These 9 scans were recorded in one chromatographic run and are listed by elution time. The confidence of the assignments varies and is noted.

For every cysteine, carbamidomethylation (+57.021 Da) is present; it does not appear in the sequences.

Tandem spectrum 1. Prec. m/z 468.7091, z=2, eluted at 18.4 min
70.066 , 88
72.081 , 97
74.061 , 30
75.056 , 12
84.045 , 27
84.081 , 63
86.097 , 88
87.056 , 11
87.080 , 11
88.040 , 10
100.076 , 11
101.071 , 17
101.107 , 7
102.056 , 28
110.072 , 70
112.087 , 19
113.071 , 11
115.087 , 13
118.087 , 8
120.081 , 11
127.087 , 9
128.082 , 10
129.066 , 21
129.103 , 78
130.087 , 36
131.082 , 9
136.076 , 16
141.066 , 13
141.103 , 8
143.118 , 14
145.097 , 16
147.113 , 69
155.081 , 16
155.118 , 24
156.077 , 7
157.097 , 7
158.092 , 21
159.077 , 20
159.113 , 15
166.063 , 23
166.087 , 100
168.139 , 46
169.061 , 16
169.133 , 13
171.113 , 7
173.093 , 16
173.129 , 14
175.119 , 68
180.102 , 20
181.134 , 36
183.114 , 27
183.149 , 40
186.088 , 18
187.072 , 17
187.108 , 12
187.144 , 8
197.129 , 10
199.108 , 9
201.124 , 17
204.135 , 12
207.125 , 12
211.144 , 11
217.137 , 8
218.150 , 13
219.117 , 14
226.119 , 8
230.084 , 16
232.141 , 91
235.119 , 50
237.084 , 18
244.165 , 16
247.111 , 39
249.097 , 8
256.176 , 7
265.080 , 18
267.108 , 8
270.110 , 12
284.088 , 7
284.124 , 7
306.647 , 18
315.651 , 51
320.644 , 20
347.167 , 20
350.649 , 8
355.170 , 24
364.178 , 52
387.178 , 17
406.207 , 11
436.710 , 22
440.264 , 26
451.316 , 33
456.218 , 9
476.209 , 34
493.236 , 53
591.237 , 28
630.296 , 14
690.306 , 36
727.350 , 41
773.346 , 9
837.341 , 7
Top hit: VM(+15.99)VDEN(+0.98)GR (almost certain, 99%)
Annotation:
m/z 72.081: imm(V)
m/z 84.045: imm(E-H2O)
m/z 88.040: imm(D)
m/z 102.056: imm(E)
m/z 112.087: imm(R-NH3)
m/z 158.092: y1-NH3+
m/z 175.119: y1+
m/z 183.114: b2-CH4SO+
m/z 219.117: a2+
m/z 232.141: y2+
m/z 247.111: b2+
m/z 347.167: y3+
m/z 436.710: precursor-CH4SO++
m/z 476.209: y4+
m/z 591.237: y5+
m/z 690.306: y6+
m/z 773.346: y7-CH4SO+
m/z 837.341: y7+

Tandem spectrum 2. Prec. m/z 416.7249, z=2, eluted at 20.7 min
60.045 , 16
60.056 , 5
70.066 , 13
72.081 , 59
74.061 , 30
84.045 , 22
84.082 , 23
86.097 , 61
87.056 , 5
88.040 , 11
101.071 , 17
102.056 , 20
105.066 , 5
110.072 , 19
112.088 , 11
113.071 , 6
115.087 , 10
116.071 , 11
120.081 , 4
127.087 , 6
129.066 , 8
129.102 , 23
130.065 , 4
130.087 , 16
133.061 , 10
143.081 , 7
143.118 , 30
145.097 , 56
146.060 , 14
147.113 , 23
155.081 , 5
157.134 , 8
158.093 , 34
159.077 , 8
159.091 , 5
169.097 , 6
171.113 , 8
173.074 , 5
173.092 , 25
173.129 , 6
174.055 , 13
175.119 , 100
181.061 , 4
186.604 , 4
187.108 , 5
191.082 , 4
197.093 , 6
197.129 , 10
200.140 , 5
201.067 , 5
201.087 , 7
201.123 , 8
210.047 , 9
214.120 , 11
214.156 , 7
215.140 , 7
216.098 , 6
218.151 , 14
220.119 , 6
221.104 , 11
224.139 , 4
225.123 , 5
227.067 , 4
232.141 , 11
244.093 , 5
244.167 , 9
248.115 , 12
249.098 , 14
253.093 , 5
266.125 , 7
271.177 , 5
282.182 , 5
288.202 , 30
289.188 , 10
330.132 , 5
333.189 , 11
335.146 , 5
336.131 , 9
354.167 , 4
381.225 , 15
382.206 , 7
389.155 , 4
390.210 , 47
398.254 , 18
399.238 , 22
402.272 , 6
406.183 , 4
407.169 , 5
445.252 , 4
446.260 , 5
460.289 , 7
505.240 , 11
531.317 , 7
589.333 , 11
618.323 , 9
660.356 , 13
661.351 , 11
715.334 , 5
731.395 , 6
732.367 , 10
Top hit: TAEELAAK (almost certain, 98%)
Annotation:
m/z 74.061: a1+
m/z 84.045: imm(E-H2O)
m/z 84.082: imm(K-NH3)
m/z 86.097: imm(L/I)
m/z 102.056: imm(E)
m/z 129.102: y1-H2O+
m/z 130.087: y1-NH3+
m/z 145.097: a2+
m/z 147.113: y1+
m/z 155.081: b2-H2O+
m/z 173.092: b2+
m/z 200.140: y2-H2O+
m/z 201.123: y2-NH3+
m/z 218.151: y2+
m/z 271.177: y3-H2O+
m/z 289.188: y3+
m/z 330.132: internal-AEE
m/z 402.272: y4+
m/z 531.317: y5+
m/z 660.356: y6+
m/z 731.395: y7+

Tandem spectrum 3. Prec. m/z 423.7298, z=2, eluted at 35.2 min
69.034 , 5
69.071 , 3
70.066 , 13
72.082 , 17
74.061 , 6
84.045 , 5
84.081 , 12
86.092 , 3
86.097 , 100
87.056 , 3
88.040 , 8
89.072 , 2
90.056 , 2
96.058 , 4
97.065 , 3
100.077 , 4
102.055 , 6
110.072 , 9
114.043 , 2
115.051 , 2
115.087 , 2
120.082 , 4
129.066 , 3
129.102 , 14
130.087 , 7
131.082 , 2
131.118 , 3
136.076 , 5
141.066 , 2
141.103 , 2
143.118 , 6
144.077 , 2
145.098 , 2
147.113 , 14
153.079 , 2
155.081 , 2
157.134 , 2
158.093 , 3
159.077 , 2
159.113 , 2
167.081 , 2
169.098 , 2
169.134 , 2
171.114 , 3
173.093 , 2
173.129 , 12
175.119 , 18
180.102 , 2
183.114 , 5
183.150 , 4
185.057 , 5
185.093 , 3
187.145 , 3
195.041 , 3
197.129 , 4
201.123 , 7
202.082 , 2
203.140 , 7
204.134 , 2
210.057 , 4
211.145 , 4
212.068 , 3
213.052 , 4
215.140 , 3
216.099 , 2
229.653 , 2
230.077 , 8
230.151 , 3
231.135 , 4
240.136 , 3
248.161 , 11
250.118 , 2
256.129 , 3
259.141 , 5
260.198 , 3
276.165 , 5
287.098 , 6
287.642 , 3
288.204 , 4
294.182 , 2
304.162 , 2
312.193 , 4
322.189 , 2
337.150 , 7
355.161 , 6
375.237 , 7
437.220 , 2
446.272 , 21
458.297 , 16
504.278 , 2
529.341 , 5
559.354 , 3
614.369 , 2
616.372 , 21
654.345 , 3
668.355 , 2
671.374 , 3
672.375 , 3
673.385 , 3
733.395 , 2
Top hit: DNGLAVTR picked at isotope +1 (almost certain, 99%)
Annotation:
m/z 72.082: imm(V)
m/z 74.061: imm(T)
m/z 86.097: imm(L/I)
m/z 87.056: imm(N)
m/z 88.040: a1+
m/z 158.093: y1-NH3+
m/z 175.119: y1+
m/z 202.082: a2+
m/z 212.068: b2-H2O+
m/z 213.052: b2-NH3+
m/z 230.077: b2+
m/z 259.141: y2-NH3+
m/z 276.165: y2+
m/z 287.098: b3+
m/z 375.237: y3+
m/z 446.272: y4+
m/z 559.354: y5+
m/z 616.372: y6+

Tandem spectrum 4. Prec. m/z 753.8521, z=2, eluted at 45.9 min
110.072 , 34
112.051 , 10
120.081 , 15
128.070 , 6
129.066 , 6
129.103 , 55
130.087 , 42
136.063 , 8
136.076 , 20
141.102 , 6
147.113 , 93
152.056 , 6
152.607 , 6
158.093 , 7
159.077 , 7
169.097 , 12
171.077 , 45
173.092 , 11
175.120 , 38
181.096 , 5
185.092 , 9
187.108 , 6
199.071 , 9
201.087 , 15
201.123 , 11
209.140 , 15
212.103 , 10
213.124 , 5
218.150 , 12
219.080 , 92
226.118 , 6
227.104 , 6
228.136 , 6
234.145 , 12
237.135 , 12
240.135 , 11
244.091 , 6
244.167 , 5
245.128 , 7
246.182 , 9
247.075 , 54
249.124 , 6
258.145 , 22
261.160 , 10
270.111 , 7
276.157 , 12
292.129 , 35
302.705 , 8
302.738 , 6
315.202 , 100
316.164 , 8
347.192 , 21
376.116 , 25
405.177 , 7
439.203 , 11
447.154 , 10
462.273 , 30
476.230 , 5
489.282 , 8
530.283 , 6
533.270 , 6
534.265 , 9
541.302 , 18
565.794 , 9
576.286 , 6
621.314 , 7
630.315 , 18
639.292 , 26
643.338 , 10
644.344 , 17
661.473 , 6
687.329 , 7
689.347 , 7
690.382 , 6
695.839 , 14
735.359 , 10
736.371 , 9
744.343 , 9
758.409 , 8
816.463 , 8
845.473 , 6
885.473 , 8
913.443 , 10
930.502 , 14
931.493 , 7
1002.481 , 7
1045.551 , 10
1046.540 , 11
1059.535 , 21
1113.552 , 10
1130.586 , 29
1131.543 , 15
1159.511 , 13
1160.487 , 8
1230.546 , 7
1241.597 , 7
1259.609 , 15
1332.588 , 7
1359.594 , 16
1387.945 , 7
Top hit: DMEAENARLEAEK picked at isotope +1 (almost certain, 99%)
Annotation:
m/z 129.103: y1-H2O+
m/z 130.087: y1-NH3+
m/z 147.113: y1+
m/z 219.080: a2+
m/z 247.075: b2+
m/z 258.145: y2-H2O+
m/z 276.157: y2+
m/z 347.192: y3+
m/z 376.116: b3+
m/z 447.154: b4+
m/z 476.230: y4+
m/z 530.283: y9++
m/z 565.794: y10++
m/z 621.314: y11-H2O++
m/z 630.315: y11++
m/z 687.329: y12-NH3++
m/z 695.839: y12++
m/z 744.343: precursor-H2O++
m/z 816.463: y7+
m/z 930.502: y8+
m/z 1059.535: y9+
m/z 1113.552: y10-NH3+
m/z 1130.586: y10+
m/z 1159.511: b10+
m/z 1230.546: b11+
m/z 1241.597: y11-H2O+
m/z 1259.609: y11+
m/z 1359.594: b12+

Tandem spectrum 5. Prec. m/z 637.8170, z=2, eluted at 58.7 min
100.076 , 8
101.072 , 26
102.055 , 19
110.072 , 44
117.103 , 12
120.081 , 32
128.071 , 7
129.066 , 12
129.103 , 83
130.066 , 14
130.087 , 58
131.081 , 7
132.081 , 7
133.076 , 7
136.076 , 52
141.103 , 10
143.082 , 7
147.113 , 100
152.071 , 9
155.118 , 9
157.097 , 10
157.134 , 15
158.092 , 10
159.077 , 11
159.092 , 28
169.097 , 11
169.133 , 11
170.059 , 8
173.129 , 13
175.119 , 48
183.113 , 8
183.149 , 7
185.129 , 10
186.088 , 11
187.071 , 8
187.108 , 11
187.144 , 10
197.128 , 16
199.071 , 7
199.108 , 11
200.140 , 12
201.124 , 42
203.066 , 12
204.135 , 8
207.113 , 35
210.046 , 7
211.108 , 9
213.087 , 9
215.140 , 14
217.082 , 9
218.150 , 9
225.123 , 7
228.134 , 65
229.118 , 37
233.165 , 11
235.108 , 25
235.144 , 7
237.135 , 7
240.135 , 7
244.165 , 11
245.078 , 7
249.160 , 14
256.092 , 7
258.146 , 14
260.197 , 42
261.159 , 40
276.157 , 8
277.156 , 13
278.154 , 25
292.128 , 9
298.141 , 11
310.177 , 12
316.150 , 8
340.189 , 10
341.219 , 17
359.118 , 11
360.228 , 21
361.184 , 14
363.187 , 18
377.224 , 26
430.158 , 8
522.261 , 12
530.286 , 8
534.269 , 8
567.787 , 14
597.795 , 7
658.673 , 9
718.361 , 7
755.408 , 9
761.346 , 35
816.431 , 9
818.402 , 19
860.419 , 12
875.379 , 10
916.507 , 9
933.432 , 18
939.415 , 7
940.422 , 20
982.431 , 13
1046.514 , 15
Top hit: N(+0.98)DQALQQISEK (about even, 45%); alternatively NDQ(+0.98)ALQQISEK (less likely, 5%)
Annotation for the leading candidate:
m/z 101.072: imm(Q)
m/z 102.055: imm(E)
m/z 129.103: y1-H2O+
m/z 130.087: y1-NH3+
m/z 147.113: y1+
m/z 203.066: a2+
m/z 258.146: y2-H2O+
m/z 276.157: y2+
m/z 359.118: b3+
m/z 363.187: y3+
m/z 430.158: b4+
m/z 916.507: y8+
m/z 982.431: b9-NH3+

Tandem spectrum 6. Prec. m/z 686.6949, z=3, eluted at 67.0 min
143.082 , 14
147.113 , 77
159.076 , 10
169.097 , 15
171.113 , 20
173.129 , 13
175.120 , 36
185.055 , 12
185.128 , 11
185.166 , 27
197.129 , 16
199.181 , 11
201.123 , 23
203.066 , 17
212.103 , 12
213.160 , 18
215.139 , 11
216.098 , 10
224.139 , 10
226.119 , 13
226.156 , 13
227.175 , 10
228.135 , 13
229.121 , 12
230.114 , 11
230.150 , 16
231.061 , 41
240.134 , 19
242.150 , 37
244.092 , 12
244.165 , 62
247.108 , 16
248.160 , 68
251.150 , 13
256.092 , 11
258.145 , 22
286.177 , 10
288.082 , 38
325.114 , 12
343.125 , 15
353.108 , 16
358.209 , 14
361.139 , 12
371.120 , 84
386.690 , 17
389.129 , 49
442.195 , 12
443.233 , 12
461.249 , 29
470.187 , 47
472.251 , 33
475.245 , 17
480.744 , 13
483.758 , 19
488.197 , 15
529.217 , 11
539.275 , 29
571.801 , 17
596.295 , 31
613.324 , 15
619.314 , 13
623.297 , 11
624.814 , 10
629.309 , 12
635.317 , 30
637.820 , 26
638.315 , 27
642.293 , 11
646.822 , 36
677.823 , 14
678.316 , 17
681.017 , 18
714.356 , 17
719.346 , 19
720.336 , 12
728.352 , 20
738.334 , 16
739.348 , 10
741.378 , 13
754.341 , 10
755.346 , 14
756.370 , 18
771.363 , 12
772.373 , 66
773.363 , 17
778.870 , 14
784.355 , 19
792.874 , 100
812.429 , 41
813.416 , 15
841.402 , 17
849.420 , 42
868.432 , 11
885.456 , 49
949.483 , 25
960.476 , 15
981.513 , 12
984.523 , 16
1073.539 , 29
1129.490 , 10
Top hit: LN(+0.98)RVEQAHQNTYELITK (highly likely, 85%)
Annotation:
m/z 147.113: y1+
m/z 201.123: a2+
m/z 229.121: b2+
m/z 230.150: y2-H2O+
m/z 248.160: y2+
m/z 475.245: b8++
m/z 539.275: b9++
m/z 596.295: b10++
m/z 613.324: b5+
m/z 637.820: b11-H2O++
m/z 638.315: b11-NH3++
m/z 646.822: b11++
m/z 681.017: precursor-NH3+++
m/z 714.356: y12-H2O++
m/z 719.346: b12-H2O++
m/z 728.352: b12++
m/z 741.378: b6+
m/z 784.355: b13-NH3++
m/z 792.874: b13++
m/z 812.429: b7+
m/z 849.420: b14++
m/z 949.483: b8+
m/z 981.513: y8+

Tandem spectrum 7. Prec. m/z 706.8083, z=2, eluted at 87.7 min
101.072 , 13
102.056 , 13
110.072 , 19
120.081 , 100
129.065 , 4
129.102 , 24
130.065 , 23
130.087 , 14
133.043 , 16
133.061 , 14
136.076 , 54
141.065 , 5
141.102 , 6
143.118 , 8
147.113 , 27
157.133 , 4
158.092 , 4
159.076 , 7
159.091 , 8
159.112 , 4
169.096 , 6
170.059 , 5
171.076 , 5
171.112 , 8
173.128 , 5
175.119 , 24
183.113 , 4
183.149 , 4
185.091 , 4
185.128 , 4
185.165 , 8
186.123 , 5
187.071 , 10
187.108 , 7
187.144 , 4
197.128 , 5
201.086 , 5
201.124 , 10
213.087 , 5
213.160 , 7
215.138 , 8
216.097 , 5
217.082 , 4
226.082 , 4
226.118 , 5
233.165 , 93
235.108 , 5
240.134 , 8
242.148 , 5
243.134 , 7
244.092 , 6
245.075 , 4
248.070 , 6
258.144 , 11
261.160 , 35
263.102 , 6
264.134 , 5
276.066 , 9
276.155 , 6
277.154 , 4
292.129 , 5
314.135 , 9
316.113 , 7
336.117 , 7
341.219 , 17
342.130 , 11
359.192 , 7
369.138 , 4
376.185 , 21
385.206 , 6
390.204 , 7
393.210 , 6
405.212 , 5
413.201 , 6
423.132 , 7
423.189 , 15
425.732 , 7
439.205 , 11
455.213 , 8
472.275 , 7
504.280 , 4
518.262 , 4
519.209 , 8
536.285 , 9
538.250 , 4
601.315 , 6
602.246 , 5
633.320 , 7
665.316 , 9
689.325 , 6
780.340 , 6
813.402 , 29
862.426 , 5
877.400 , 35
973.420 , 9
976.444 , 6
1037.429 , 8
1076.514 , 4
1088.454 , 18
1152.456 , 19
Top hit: LFDCPDELM(+15.99)EK (more likely than not, 80%); alternatively FLDCPDELM(+15.99)EK (less likely, 20%)
Annotation for the leading candidate:
m/z 102.056: imm(E)
m/z 120.081: imm(F)
m/z 129.102: y1-H2O+
m/z 130.087: y1-NH3+
m/z 133.043: imm(C(cam))
m/z 147.113: y1+
m/z 233.165: a2+
m/z 258.144: y2-H2O+
m/z 261.160: b2+
m/z 276.155: y2+
m/z 342.130: internal-PDE
m/z 359.192: y3-CH4SO+
m/z 376.185: b3+
m/z 423.132: internal-FDC
m/z 423.189: y3+
m/z 439.205: y7++
m/z 455.213: internal-PDEL
m/z 472.275: y4-CH4SO+
m/z 518.262: y4-H2O+
m/z 519.209: y8++
m/z 601.315: y5-CH4SO+
m/z 602.246: internal-PDELM(+15.99)
m/z 665.316: y5+
m/z 780.340: y6+
m/z 813.402: y7-CH4SO+
m/z 877.400: y7+
m/z 1037.429: y8+
m/z 1088.454: y9-CH4SO+
m/z 1152.456: y9+

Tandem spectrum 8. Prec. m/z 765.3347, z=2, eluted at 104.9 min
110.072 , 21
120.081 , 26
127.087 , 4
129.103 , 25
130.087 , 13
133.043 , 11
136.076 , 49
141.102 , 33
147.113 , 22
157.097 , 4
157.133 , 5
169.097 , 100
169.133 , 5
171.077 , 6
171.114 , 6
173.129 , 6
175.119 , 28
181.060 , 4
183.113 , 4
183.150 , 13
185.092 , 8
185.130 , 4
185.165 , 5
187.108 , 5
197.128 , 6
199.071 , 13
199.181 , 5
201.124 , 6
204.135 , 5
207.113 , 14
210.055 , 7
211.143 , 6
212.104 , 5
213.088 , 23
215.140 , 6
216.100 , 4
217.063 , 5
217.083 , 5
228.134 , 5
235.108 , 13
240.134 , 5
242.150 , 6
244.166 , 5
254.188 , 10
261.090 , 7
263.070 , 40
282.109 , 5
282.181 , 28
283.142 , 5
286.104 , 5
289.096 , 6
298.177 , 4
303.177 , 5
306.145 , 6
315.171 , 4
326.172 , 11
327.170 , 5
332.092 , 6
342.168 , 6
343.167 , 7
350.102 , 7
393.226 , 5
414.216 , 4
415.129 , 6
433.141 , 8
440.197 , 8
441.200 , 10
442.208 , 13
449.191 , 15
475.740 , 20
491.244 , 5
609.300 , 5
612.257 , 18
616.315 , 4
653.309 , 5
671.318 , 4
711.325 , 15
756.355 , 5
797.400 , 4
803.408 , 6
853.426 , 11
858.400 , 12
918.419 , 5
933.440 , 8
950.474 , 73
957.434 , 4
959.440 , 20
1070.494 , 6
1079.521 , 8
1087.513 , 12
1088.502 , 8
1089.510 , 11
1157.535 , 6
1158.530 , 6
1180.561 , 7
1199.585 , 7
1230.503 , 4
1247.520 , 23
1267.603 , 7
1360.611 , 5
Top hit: M(+15.99)DSTEPPFSEARF (almost certain, 99%)
Annotation:
m/z 120.081: imm(F)
m/z 199.071: b2-CH4SO+
m/z 263.070: b2+
m/z 286.104: b3-CH4SO+
m/z 332.092: b3-H2O+
m/z 350.102: b3+
m/z 393.226: y3+
m/z 433.141: b4-H2O+
m/z 475.740: y8++
m/z 609.300: y5+
m/z 756.355: y6+
m/z 853.426: y7+
m/z 933.440: y8-NH3+
m/z 950.474: y8+
m/z 1079.521: y9+
m/z 1180.561: y10+
m/z 1267.603: y11+

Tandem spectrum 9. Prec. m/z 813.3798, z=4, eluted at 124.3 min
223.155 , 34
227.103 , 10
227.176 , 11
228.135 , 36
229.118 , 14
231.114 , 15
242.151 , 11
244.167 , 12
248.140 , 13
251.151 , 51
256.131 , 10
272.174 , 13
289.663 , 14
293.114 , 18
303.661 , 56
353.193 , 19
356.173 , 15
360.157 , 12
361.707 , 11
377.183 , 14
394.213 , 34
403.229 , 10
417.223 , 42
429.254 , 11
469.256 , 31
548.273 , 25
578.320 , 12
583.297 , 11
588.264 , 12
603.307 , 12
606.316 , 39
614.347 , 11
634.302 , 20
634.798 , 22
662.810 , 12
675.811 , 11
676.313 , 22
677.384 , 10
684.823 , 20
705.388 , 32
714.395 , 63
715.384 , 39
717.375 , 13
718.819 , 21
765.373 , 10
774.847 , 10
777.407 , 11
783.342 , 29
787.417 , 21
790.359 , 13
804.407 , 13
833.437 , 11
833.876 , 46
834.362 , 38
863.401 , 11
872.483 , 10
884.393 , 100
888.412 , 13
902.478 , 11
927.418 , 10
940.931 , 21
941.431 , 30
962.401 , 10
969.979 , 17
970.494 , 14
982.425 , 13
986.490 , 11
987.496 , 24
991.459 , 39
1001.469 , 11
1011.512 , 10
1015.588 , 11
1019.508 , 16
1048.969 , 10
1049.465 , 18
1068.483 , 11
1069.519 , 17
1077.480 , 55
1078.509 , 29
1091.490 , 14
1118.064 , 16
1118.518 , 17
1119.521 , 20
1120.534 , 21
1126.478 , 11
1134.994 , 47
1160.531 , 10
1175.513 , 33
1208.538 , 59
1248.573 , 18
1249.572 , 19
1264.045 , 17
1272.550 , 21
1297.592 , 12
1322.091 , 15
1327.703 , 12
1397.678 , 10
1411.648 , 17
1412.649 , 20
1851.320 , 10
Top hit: HLFAHVQFDGDTITTEFEEEDERQQAR picked at isotope +2 (almost certain, 99%)
Annotation:
m/z 223.155: a2+
m/z 228.135: internal-VQ
m/z 251.151: b2+
m/z 303.661: b5++
m/z 353.193: b6++
m/z 356.173: internal-FAH
m/z 394.213: y6++
m/z 417.223: b7++
m/z 469.256: b4+
m/z 548.273: b9++
m/z 578.320: a5+
m/z 606.316: b5+
m/z 634.302: b11++
m/z 634.798: b11++ iso1
m/z 675.811: b12-H2O++
m/z 676.313: b12-NH3++
m/z 677.384: a6+
m/z 684.823: b12++
m/z 705.388: b6+
m/z 718.819: y11++
m/z 783.342: y12++
m/z 787.417: y6+
m/z 833.437: b7+
m/z 833.876: y13++
m/z 884.393: y14++
m/z 927.418: y23+++
m/z 940.931: y15++
m/z 941.431: y15++ iso1
m/z 991.459: y16++
m/z 1048.969: y17++
m/z 1049.465: y17++ iso1
m/z 1068.483: y18-H2O++
m/z 1077.480: y18++
m/z 1078.509: b9-NH3+
m/z 1126.478: y19-NH3++
m/z 1134.994: y19++
m/z 1160.531: y9+
m/z 1208.538: y20++
m/z 1249.572: b11-H2O+
m/z 1264.045: y21-NH3++
m/z 1272.550: y21++
m/z 1322.091: y22++

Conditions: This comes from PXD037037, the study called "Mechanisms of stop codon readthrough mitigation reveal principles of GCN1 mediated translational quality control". Organisms in this study: Caenorhabditis elegans and Homo sapiens. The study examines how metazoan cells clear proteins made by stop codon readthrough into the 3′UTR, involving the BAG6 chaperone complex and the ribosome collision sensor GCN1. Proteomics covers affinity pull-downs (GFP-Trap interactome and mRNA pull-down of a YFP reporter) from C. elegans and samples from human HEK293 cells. Protease used: trypsin. The measurements used Q Exactive HF as the mass spectrometer and HCD for fragmentation.